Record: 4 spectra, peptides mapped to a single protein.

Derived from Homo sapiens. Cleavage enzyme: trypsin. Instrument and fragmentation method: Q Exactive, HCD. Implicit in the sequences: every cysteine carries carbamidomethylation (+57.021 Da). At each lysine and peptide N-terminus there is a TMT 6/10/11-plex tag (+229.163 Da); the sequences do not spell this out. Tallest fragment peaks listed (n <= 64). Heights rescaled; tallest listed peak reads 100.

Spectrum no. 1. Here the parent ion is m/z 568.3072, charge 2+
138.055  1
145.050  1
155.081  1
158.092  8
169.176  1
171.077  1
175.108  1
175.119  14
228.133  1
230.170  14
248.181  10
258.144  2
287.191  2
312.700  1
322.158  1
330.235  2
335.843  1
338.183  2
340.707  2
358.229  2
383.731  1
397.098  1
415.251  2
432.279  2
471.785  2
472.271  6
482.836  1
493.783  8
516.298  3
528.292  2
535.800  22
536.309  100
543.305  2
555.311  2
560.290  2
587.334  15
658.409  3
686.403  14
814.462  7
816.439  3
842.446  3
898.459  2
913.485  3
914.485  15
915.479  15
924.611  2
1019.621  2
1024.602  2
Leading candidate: GAGTAVQM(+15.99)R (99%)
Peak labels:
- 175.12: y1
- 322.16: y2
- 287.19: b1
- 358.23: b2
- 415.25: b3
- 516.30: b4
- 587.33: b5
- 686.40: b6
- 814.46: b7
- 158.09: y1-NH3
- 330.24: a2
- 658.41: a6
- 536.31: precursor-CH4SO²⁺
- 230.17: cleaved tag

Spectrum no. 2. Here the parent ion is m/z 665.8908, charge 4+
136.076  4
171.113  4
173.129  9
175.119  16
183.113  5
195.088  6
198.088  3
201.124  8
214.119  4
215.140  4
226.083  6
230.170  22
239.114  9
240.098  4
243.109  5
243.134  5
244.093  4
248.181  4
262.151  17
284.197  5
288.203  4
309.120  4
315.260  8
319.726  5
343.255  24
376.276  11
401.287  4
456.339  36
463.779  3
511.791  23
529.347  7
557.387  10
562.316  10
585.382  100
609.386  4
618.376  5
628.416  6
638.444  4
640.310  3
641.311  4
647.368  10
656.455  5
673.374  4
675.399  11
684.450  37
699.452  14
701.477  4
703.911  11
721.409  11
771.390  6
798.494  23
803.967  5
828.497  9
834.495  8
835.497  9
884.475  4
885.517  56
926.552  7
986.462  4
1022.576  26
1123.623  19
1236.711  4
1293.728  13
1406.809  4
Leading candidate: LLEVNQQSLLGLTHGEAVQLLR (99%)
Peak labels:
- 175.12: y1
- 288.20: y2
- 401.29: y3
- 529.35: y4
- 628.42: y5
- 699.45: y6
- 828.50: y7
- 885.52: y8
- 1022.58: y9
- 511.79: y9²⁺
- 1123.62: y10
- 562.32: y10²⁺
- 1236.71: y11
- 1293.73: y12
- 647.37: y12²⁺
- 1406.81: y13
- 703.91: y13²⁺
- 803.97: y15²⁺
- 343.26: b1
- 456.34: b2
- 585.38: b3
- 684.45: b4
- 798.49: b5
- 926.55: b6
- 315.26: a1
- 557.39: a3
- 656.46: a4
- 171.11: internal LG
- 173.13: internal SL-CO
- 183.11: internal SL-H2O
- 195.09: internal HG
- 201.12: internal SL
- 214.12: internal VN
- 215.14: internal LT
- 239.11: internal TH
- 243.11: internal NQ
- 243.13: internal LE
- 284.20: internal LLG
- 230.17: cleaved tag
Probable co-eluting peptide: YTLNILEEIGGGQK (3+), giving y1 376.28, y4 618.38, y5 675.40, b4 721.41, b5 834.50

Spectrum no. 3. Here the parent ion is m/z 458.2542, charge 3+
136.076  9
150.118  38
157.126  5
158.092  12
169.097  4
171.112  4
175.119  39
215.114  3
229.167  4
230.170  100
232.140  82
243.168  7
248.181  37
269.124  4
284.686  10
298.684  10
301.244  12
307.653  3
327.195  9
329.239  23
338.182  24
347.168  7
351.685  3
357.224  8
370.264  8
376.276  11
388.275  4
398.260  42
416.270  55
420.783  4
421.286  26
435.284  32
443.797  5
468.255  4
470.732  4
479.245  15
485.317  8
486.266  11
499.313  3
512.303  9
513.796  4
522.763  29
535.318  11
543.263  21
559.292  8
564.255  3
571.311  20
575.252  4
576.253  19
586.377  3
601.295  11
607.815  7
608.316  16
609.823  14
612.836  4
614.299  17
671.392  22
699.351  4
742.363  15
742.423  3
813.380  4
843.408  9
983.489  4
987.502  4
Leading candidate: VSPTGAAGRDGR (99%)
Peak labels:
- 175.12: y1
- 232.14: y2
- 347.17: y3
- 351.69: y7²⁺
- 479.25: y10²⁺
- 522.76: y11²⁺
- 329.24: b1
- 416.27: b2
- 671.39: b5
- 742.42: b6
- 513.80: b9²⁺
- 571.31: b10²⁺
- 158.09: y1-NH3
- 215.11: y2-NH3
- 543.26: y5-NH3
- 614.30: y6-NH3
- 307.65: y6-NH3²⁺
- 742.36: y8-NH3
- 843.41: y9-NH3
- 470.73: y10-NH3²⁺
- 398.26: b2-H2O
- 301.24: a1
- 388.28: a2
- 230.17: cleaved tag

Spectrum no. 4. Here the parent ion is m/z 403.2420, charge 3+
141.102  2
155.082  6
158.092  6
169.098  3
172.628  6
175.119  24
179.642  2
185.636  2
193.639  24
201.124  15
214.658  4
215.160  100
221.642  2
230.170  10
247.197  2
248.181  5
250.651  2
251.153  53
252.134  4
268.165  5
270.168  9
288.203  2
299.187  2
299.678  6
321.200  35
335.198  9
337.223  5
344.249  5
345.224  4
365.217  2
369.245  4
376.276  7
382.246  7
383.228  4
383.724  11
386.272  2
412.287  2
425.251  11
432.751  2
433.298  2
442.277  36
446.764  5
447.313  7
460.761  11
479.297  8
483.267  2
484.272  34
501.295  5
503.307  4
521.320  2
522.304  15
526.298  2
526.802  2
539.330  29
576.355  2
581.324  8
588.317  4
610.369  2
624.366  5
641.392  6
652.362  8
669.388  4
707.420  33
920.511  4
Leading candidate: RDPAPPGLR (99%)
Peak labels:
- 175.12: y1
- 288.20: y2
- 345.22: y3
- 442.28: y4
- 221.64: y4²⁺
- 539.33: y5
- 270.17: y5²⁺
- 610.37: y6
- 707.42: y7
- 386.27: b1
- 193.64: b1²⁺
- 501.30: b2
- 251.15: b2²⁺
- 299.68: b3²⁺
- 669.39: b4
- 335.20: b4²⁺
- 383.72: b5²⁺
- 920.51: b7
- 460.76: b7²⁺
- 158.09: y1-NH3
- 425.25: y4-NH3
- 522.30: y5-NH3
- 484.27: b2-NH3
- 581.32: b3-NH3
- 652.36: b4-NH3
- 641.39: a4
- 141.10: internal PA-CO
- 155.08: internal PG
- 169.10: internal PA
- 252.13: internal PPG
- 268.17: internal PGL
- 365.22: internal PPGL
- 230.17: cleaved tag

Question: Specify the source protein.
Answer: Protein scribble homolog (SCRIB, Q14160).